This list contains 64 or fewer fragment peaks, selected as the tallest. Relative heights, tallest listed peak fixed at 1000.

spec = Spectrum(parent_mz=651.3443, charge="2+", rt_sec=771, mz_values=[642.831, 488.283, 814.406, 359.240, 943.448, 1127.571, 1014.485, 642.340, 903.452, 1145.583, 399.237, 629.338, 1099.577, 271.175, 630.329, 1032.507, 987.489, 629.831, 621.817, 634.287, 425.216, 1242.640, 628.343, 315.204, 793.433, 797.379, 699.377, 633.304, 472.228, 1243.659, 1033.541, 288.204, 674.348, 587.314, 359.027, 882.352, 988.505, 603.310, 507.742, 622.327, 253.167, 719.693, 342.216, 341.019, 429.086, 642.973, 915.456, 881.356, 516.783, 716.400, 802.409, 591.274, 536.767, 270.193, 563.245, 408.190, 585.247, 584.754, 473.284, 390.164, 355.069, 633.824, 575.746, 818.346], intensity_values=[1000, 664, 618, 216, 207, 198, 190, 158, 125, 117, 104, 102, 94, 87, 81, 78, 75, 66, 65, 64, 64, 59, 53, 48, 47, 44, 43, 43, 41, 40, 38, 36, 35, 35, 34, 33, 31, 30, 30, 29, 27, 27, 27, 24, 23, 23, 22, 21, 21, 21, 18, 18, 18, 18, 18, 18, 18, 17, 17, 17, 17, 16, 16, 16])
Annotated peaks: b2-NH3+ (253.167); b2+ (270.193); y2-NH3+ (271.175); y2+ (288.204); y3-NH3+ (342.216); y3+ (359.240); b3+ (399.237); b8++ (472.228); y4+ (488.283); b9++ (507.742); y5+ (603.310); b5+ (628.343); precursor-H2O++ (642.340); precursor-NH3++ (642.831); y6+ (674.348); b6+ (699.377); b7-NH3+ (797.379); y7+ (802.409); b7+ (814.406); y8+ (903.452); a8+ (915.456); b8+ (943.448); b9+ (1014.485); y9+ (1032.507); a10+ (1099.577); b10+ (1127.571); y10+ (1145.583)
Call: RLETQADEALR
Match confidence: firm
Modified residues: none
Monoisotopic mass: 1300.6735 Da
Precursor mass error: +0.4 ppm
Share of listed intensity explained: 76%
Neutral mass: 1300.674 Da
Residues the ladder does not order: none

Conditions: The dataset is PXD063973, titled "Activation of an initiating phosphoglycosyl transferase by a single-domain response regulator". The sample derives from Myxococcus xanthus DK 1622. Conditions of this sample: strain: DK1622 background; material: cells. The protein sample was treated with trypsin for digestion. Fragment spectra were generated by HCD and measured on Orbitrap Exploris 480.